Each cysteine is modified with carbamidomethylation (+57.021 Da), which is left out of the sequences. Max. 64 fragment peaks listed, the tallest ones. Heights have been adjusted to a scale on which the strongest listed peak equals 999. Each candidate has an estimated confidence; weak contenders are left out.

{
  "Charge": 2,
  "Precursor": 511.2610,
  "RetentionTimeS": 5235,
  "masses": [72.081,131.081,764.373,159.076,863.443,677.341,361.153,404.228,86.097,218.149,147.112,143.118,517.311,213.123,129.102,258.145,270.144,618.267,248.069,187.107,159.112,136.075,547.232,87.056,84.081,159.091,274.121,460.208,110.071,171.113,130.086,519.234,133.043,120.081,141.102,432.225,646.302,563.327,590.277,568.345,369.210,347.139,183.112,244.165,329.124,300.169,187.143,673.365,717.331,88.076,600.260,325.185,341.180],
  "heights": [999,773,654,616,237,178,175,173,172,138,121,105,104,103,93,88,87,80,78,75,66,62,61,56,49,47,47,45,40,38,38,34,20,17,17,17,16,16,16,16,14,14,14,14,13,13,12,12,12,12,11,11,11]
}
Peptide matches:
#1 SAVSCLWAK, probability 99%
PTMs: only the fixed ones; Stretches of unproven order: S1-A2
Annotated peaks:
147.112	y1 +K
218.149	y2 +A
404.228	y3 +W
517.311	y4 +L
677.341	y5 +C
764.373	y6 +S
863.443	y7 +V
432.225	y7++
159.076	b2 +SA
258.145	b3 +V
129.102	y1-H2O
130.086	y1-NH3
131.081	a2
143.118	internal-AV-CO
159.112	internal-VS-CO
171.113	internal-AV
187.107	internal-VS
248.069	internal-SC
274.121	internal-CL
300.169	internal-LW
347.139	internal-VSC
361.153	internal-SCL
547.232	internal-SCLW
72.081	immonium V
84.081	immonium K-NH3
86.097	immonium L/I
133.043	immonium C(cam)
159.091	immonium W

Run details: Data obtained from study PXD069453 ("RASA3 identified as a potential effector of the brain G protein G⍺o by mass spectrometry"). The sample comes from Mus musculus. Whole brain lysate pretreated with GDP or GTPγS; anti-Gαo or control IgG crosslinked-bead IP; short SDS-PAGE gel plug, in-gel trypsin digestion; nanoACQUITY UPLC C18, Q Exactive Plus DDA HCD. Experimental condition: material: whole brain lysate immunoprecipitate; treatment: anti-Gαo IP, GTPγS; dose: 100 µM nucleotide; extract: gel plug in-gel tryptic digest. Proteins were subjected to digestion with trypsin. Instrument used: Q Exactive Plus.